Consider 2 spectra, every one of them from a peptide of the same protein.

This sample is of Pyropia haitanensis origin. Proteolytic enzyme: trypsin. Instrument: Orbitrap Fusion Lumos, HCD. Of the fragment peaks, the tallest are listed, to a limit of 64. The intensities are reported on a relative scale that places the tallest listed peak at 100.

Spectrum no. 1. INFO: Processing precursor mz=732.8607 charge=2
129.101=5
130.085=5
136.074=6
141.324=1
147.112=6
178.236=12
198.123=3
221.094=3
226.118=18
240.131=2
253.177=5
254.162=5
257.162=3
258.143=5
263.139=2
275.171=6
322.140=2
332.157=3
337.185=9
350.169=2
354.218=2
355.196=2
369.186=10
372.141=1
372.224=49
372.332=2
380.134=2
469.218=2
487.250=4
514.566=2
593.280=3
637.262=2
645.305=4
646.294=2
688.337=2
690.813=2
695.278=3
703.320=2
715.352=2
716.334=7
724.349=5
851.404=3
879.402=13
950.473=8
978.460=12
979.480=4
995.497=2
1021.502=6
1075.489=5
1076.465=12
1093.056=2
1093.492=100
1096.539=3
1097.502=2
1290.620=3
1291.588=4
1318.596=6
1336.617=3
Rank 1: RPDFEAYVDPQK, high, 99%
Labelled peaks: 129.101 is y(1)-H2O, 130.085 is y(1)-NH3, 136.074 is imm(Y), 147.112 is y(1), 198.123 is internal PQ-CO, 226.118 is internal PQ, 254.162 is b(2), 257.162 is y(2)-H2O, 258.143 is y(2)-NH3, 263.139 is internal YV, 275.171 is y(2), 355.196 is y(3)-NH3, 369.186 is b(3), 372.224 is y(3), 487.250 is y(4), 645.305 is b(5), 646.294 is y(11)-NH3^2, 688.337 is a(6), 716.334 is b(6), 724.349 is parent-NH3^2, 851.404 is a(7), 879.402 is b(7), 950.473 is a(8), 978.460 is b(8), 1075.489 is b(9)-H2O, 1076.465 is b(9)-NH3, 1093.492 is b(9), 1096.539 is y(9), 1290.620 is y(11)-H2O, 1291.588 is y(11)-NH3, 1318.596 is b(11)

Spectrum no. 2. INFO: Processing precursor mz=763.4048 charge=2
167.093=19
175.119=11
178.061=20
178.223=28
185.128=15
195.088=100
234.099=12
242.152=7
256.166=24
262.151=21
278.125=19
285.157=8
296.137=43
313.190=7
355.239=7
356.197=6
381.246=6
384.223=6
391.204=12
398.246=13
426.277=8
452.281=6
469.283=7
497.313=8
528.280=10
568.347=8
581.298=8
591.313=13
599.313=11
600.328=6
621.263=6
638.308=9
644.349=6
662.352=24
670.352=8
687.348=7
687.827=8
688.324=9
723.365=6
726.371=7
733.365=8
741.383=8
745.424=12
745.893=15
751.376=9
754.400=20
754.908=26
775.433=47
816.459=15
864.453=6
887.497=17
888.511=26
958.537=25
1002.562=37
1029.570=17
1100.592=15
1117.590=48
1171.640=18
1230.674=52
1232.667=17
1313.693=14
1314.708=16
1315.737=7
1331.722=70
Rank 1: GHTLDNILASIESR, high, 99%
Labelled peaks: 167.093 is a(2), 175.119 is y(1), 185.128 is internal LA, 195.088 is b(2), 262.151 is y(2), 278.125 is b(3)-H2O, 296.137 is b(3), 591.313 is y(5), 621.263 is b(6)-NH3, 662.352 is y(6), 733.365 is b(7)-H2O, 751.376 is b(7), 754.400 is parent-H2O^2, 754.908 is parent-H2O^2+i, 775.433 is y(7), 864.453 is b(8), 888.511 is y(8), 1002.562 is y(9), 1117.590 is y(10), 1230.674 is y(11), 1314.708 is y(12)-NH3, 1331.722 is y(12)

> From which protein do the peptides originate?
Uncharacterized protein (I4F81_005541, A0ACC3BYM7, Pyropia yezoensis).

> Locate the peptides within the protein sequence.
GHTLDNILASIESR (203-216), RPDFEAYVDPQK (217-228).

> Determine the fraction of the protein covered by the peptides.
Residues covered: 26; residues in the protein: 384; coverage: 7%.